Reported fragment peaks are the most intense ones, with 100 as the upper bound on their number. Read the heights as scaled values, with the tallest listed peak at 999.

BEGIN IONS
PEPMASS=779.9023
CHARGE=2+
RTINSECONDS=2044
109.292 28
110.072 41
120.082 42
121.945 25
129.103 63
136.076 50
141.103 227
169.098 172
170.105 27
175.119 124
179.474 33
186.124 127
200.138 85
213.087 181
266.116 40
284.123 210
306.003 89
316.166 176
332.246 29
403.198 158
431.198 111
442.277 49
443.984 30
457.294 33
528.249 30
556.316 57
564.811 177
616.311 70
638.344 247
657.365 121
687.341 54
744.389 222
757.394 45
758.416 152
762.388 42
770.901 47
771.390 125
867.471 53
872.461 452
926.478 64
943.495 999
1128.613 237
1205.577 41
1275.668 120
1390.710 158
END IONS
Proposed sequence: APDFK[Carbamidomethyl]ANTTNGPIR [90%]
Formula: C67H107N21O22; Precursor error: +0.1 ppm; Matched intensity: 82%; Bond coverage: 11 of 13; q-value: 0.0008; From protein: Peroxiredoxin (cotE, Q18BV5); Residues: 14-27; Organism: Clostridioides difficile; Observed mass: 1557.790 Da; Order not shown by the fragments: G11-I13
Fragment annotation: 175.119 y1, 442.277 y4, 556.316 y5, 657.365 y6, 758.416 y7, 872.461 y8, 943.495 y9, 1128.613 y10, 564.811 y10²⁺, 1275.668 y11, 638.344 y11²⁺, 1390.710 y12, 744.389 y13²⁺, 169.098 b2, 284.123 b3, 431.198 b4, 616.311 b5, 687.341 b6, 926.478 y9-NH3, 266.116 b3-H2O, 141.103 a2, 403.198 a4, 770.901 prec-H2O²⁺, 771.390 prec-NH3²⁺, 213.087 PD internal, 120.082 imm. F

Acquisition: Taxonomy: Clostridioides difficile 630. Spore protein pellets in 8 M urea/100 mM NH4HCO3, sonicated, reduced (TCEP), alkylated (iodoacetamide), digested with Lys-C then trypsin, C18 desalted; nLC-1000 coupled to Q Exactive HF, DDA. Sample details: strain: 630; material: spores; extract: total spore proteins, urea 8 M. Digestion: trypsin. The spectra come from Q Exactive HF, and fragmentation was by HCD.